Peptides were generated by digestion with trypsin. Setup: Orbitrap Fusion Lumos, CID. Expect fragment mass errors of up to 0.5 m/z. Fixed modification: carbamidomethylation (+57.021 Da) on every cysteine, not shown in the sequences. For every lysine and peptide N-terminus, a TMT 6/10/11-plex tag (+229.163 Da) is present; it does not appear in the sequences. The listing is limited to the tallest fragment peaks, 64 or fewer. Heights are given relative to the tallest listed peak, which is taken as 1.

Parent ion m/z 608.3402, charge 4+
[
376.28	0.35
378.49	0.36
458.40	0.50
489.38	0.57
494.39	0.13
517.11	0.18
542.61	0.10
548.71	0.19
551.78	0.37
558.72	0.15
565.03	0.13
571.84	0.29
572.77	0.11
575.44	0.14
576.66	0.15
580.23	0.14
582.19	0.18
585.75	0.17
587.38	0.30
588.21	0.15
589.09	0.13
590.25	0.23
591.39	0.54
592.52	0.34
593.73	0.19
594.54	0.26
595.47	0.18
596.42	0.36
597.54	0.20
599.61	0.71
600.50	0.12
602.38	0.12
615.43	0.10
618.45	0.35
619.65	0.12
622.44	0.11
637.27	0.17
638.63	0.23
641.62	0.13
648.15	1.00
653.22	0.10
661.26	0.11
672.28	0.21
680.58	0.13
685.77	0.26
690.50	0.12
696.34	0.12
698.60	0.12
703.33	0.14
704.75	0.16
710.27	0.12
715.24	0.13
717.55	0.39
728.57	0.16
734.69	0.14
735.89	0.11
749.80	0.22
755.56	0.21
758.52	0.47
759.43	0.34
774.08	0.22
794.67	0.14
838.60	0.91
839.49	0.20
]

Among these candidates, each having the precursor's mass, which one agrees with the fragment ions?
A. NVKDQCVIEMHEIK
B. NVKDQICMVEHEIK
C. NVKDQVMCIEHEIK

C
Count of matched b and y ions: 13 for A, 12 for B and 15 for C.

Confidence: firm
Assignments: 648.15 -> b12^3, 838.60 -> b10^2, 489.38 -> y2, 458.40 -> b4^2, 758.52 -> y10^2, 717.55 -> b8^2, 378.49 -> y4^2, 618.45 -> y3, 376.28 -> y1, 774.08 -> b9^2, 755.56 -> y4